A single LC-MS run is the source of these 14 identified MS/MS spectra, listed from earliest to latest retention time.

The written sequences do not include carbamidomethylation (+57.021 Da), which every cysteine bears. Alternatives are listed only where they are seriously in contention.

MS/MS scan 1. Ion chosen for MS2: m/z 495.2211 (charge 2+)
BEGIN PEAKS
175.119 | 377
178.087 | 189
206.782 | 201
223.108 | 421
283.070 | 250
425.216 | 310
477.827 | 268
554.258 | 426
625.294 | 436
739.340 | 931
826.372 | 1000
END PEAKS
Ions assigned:
175.119  y1
223.108  a2
425.216  y3
554.258  y4
625.294  y5
739.340  y6
826.372  y7
Candidates, best first: {"YSNAESYR": "99%"}

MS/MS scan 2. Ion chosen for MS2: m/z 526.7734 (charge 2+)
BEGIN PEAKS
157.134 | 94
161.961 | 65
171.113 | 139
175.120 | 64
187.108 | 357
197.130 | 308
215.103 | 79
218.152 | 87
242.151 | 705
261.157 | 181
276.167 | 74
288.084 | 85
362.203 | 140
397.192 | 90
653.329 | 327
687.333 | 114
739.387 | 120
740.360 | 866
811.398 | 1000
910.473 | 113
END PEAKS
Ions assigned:
171.113  int AV
242.151  b3
261.157  y2
362.203  y3
653.329  y6
740.360  y7
811.398  y8
910.473  y9
Candidates, best first: {"AAVASGSFTNK": "99%"}

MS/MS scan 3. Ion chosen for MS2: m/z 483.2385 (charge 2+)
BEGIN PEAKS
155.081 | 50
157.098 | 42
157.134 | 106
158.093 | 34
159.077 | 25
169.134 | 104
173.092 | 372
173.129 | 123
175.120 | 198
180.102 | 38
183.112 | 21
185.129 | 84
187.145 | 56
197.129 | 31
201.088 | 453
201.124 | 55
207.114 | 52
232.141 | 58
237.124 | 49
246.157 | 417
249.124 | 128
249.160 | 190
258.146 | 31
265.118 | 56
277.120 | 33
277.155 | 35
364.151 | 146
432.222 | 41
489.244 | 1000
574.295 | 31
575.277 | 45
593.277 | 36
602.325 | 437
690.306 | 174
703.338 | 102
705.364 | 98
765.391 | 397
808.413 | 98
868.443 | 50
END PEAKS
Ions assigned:
158.093  y1-NH3
173.092  a2
175.120  y1
201.088  b2
246.157  y2
249.160  int YL-CO
277.155  int YL
364.151  b3
432.222  y4
489.244  y5
602.325  y6
765.391  y7
Candidates, best first: {"AEYLGGEAR": "99%"}

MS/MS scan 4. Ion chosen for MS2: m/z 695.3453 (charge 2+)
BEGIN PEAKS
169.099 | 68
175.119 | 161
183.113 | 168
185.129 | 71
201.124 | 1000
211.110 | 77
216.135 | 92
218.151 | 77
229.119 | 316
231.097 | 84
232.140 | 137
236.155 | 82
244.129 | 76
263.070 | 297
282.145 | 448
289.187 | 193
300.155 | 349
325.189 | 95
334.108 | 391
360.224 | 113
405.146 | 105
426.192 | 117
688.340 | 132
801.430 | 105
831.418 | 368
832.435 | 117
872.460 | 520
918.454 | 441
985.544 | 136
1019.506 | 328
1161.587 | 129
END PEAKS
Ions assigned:
175.119  y1
263.070  b2
334.108  b3
405.146  b4
801.430  y6
872.460  y7
985.544  y8
Candidates, best first: {"M(+15.99)DAAIAQQEQIR": "99%"}

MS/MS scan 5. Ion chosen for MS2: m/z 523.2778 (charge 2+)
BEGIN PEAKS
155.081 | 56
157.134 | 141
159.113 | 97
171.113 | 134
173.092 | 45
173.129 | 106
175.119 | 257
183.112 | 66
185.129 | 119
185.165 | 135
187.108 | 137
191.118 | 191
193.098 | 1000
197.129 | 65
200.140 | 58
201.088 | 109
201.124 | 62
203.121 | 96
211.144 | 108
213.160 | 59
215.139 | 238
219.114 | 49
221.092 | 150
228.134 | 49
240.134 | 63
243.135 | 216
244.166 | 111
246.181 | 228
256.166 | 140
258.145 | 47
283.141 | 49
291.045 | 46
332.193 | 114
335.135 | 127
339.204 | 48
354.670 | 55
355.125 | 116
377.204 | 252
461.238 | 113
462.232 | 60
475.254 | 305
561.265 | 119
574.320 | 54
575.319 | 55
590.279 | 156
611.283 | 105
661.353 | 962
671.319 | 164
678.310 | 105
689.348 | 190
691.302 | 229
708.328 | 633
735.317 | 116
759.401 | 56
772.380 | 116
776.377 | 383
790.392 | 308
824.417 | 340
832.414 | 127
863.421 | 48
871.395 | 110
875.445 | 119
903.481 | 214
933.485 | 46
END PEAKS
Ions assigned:
171.113  b2
200.140  y2-H2O
201.124  y2-NH3
258.145  y3-NH3
332.193  y4
339.204  b4-H2O
461.238  y5
590.279  y6
689.348  y7
776.377  y8
875.445  y9
Candidates, best first: {"GLVSVEEGGAK": "90%"}

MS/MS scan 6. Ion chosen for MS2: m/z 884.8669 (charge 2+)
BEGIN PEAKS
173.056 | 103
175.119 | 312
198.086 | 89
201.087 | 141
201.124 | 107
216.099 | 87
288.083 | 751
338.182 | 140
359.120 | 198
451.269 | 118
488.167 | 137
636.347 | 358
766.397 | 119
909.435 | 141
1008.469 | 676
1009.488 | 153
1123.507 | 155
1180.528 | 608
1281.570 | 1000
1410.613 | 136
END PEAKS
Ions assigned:
173.056  b2
175.119  y1
201.087  int AE
288.083  b3
338.182  y2
359.120  b4
451.269  y3
488.167  b5
636.347  y5
1008.469  y9
1123.507  y10
1180.528  y11
1281.570  y12
1410.613  y13
Candidates, best first: {"DGDAETGDGGEEGQLYR": "99%"}

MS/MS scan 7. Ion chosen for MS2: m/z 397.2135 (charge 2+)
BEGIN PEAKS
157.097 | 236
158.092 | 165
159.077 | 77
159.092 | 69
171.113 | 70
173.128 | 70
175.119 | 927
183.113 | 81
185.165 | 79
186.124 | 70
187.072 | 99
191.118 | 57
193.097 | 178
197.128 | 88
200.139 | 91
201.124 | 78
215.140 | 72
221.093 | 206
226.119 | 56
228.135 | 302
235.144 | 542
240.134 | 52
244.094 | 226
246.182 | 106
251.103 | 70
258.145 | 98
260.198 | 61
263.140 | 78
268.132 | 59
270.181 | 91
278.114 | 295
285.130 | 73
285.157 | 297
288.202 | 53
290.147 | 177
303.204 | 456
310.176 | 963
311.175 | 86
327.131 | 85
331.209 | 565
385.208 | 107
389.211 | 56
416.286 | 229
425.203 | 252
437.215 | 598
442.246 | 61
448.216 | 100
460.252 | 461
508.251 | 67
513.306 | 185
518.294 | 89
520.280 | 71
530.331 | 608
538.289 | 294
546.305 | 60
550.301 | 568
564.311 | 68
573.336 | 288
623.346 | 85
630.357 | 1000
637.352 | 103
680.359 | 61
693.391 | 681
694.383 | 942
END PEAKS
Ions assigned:
158.092  y1-NH3
175.119  y1
193.097  a2
221.093  b2
331.209  y3
442.246  y4-H2O
460.252  y4
573.336  y5
630.357  y6
Candidates, best first: {"YGLEGVR": "98%"}

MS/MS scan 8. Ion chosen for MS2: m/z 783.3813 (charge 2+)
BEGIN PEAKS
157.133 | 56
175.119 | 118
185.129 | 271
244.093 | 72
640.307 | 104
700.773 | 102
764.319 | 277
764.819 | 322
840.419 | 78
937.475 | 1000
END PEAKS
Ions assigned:
157.133  a2
175.119  y1
185.129  b2
244.093  int ADG
640.307  y5
840.419  y7
937.475  y8
Candidates, best first: {"LAADGSNPSLSSYQR": "90%"}

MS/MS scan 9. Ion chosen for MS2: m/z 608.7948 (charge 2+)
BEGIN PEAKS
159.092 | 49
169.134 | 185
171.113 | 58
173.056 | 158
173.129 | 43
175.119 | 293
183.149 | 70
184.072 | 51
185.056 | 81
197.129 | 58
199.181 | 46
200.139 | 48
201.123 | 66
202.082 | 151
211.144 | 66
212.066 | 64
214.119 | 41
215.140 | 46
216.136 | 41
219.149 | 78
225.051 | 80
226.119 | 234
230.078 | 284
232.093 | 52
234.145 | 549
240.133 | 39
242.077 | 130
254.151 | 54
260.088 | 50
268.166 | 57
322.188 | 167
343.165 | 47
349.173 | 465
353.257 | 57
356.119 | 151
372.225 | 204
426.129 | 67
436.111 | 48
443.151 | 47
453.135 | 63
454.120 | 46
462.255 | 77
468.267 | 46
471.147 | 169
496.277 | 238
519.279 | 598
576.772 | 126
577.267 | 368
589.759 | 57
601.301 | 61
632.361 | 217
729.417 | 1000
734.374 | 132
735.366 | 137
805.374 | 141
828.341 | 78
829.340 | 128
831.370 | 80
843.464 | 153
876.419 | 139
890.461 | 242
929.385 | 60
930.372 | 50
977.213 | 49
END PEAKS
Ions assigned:
171.113  int LG
173.056  b2
183.149  int PL-CO
184.072  int SN-H2O
202.082  int SN
211.144  int PL
216.136  y2-H2O
232.093  a3
234.145  y2
242.077  b3-H2O
260.088  b3
268.166  int PLG
349.173  y3
356.119  b4-H2O
462.255  y4
471.147  b5-NH3
496.277  int PLGID
519.279  y5
632.361  y6
729.417  y7
843.464  y8
Candidates, best first: {"DGSNNPLGIDSK": "99%"}

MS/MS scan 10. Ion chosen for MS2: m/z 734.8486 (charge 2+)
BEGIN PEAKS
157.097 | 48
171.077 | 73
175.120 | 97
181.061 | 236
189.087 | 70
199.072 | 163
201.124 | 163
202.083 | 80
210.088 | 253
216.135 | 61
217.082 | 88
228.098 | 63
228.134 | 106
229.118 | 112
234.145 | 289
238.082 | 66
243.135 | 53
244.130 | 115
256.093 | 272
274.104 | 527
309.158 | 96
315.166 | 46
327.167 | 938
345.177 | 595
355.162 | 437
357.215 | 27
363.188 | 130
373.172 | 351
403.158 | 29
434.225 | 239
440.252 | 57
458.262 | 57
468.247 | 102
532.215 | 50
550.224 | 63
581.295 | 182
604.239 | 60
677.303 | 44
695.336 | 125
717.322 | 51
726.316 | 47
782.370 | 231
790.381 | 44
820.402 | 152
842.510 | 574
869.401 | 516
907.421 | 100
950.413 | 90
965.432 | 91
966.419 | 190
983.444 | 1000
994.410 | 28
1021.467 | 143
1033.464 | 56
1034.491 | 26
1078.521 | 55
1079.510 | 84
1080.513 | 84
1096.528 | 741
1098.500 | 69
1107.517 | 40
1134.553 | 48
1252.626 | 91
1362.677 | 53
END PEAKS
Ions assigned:
157.097  int GV
189.087  a2
199.072  b2-H2O
202.083  int NS
216.135  y2-H2O
217.082  b2
228.134  int IN
234.145  y2
244.130  int SGV
256.093  b3-H2O
274.104  b3
315.166  int INS
345.177  y3-H2O
355.162  b4-H2O
357.215  int SGVI
363.188  y3
373.172  b4
403.158  int NSSN
434.225  y4
468.247  b5-H2O
581.295  y5
695.336  y6
782.370  y7
869.401  y8
965.432  y9-H2O
966.419  y9-NH3
983.444  y9
1078.521  y10-H2O
1079.510  y10-NH3
1080.513  y10-NH3 isotope
1096.528  y10
1252.626  y12
Candidates, best first: {"ESGVINSSNFAESK": "99%"}

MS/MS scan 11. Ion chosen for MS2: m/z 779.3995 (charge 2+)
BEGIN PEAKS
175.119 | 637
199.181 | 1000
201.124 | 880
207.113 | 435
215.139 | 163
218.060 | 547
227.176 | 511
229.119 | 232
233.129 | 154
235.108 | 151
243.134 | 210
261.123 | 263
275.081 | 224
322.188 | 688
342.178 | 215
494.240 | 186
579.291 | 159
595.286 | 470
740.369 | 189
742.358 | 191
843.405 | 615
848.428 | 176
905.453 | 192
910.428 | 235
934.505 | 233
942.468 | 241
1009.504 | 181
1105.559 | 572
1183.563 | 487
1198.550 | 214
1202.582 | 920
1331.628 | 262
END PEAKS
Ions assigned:
175.119  y1
199.181  a2
201.124  int VT
215.139  int IE-CO
227.176  b2
233.129  int PY-CO
243.134  int IE
261.123  int PY
342.178  y3-NH3
579.291  y5
742.358  y6
843.405  y7
942.468  y8
1202.582  y10
1331.628  y11
Candidates, best first: {"LIEPYVTYGYPSR": "99%"}

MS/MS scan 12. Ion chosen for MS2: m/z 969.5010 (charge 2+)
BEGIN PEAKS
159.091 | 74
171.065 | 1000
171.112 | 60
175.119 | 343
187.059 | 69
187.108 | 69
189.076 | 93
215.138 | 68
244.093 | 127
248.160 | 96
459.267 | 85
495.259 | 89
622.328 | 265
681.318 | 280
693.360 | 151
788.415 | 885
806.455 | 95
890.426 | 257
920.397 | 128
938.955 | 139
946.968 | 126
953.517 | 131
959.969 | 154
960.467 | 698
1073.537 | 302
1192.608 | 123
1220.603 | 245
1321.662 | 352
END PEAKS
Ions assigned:
248.160  y2
788.415  y7
960.467  y9
1073.537  y10
1220.603  y11
1321.662  y12
Candidates, best first: {"VGLSM(+15.99)LTFLGDPNSELTK": "90%"}

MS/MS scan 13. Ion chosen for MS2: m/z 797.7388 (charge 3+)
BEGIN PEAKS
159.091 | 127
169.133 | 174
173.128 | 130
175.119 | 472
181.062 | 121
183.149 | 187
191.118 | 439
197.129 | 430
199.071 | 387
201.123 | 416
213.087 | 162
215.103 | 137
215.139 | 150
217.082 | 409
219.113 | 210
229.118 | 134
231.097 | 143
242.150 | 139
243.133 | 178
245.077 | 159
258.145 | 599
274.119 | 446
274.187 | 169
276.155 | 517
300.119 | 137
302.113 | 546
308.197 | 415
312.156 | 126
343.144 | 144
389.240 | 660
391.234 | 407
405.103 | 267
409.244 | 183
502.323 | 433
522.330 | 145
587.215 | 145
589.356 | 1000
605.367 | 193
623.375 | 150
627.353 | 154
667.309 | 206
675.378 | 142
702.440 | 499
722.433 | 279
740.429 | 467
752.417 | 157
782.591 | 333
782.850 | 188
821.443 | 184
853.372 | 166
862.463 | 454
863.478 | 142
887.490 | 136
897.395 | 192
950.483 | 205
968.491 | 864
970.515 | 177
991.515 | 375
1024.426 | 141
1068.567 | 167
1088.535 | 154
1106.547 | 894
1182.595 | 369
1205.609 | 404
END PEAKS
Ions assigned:
173.128  int LS-CO
191.118  a2
197.129  int LT-H2O
199.071  int ES-H2O
201.123  int LS
213.087  int TE-H2O
215.103  int VD
215.139  int LT
217.082  int ES
219.113  b2
229.118  int EV
231.097  int TE
243.133  int IE
245.077  int DE
258.145  y2-H2O
276.155  y2
308.197  int PPL
389.240  y3
409.244  int PPLT
502.323  y4
522.330  int PPLTI
589.356  y5
623.375  int PPLTIT
627.353  b6
702.440  y6
722.433  b7-H2O
740.429  b7
862.463  y7
970.515  b9
991.515  y8
1088.535  y9-H2O
1106.547  y9
1205.609  y10
Candidates, best first: {"FAPPLTITESEVDECLSIIEK": "99%"}

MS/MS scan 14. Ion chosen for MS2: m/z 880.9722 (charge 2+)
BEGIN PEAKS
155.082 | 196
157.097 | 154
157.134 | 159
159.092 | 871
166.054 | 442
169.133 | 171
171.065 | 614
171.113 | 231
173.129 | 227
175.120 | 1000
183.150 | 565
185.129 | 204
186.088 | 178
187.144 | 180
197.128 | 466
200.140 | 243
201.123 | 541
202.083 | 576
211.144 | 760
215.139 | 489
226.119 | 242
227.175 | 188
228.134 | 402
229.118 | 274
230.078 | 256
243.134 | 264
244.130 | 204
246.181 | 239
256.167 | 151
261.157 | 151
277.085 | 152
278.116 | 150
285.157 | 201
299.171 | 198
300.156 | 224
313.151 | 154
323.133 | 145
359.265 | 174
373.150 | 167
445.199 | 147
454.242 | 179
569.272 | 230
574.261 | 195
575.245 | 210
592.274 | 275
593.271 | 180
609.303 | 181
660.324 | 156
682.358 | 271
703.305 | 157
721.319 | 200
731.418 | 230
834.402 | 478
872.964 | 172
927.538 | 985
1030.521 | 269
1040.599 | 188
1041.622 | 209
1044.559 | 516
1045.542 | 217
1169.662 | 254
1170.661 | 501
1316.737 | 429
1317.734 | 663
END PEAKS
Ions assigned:
159.092  imm(W)
202.083  b2
246.181  y2
300.156  int ADL
359.265  y3
373.150  int WAD
445.199  b4
569.272  int PVWAD
574.261  b5-H2O
575.245  b5-NH3
592.274  b5
682.358  int PVWADL
703.305  b6-H2O
721.319  b6
731.418  y6
834.402  b7
927.538  y8
1030.521  b9
1040.599  y9
1169.662  y10
1316.737  y11
1317.734  y11 isotope
Candidates, best first: {"NSDKFELPVWADLVK": "90%"}

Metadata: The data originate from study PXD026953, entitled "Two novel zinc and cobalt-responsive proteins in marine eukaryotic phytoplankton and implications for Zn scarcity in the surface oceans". The study asks how marine diatoms respond at the proteome level to scarce zinc and cobalt, and identifies two Zn/Co responsive proteins (ZCRP-A and ZCRP-B). In this dataset, Thalassiosira pseudonana cultures grown with added zinc (no cobalt) or with a range of added cobalt (no zinc) were analysed by label-free global proteomics. Conditions of this sample: organism: Thalassiosira pseudonana; strain: CCMP1335; material: whole cells; treatment: cobalt added (no zinc); time: log phase; medium: EDTA-buffered trace metal seawater medium. Proteins were subjected to digestion with trypsin. Mass spectrometer: Q Exactive.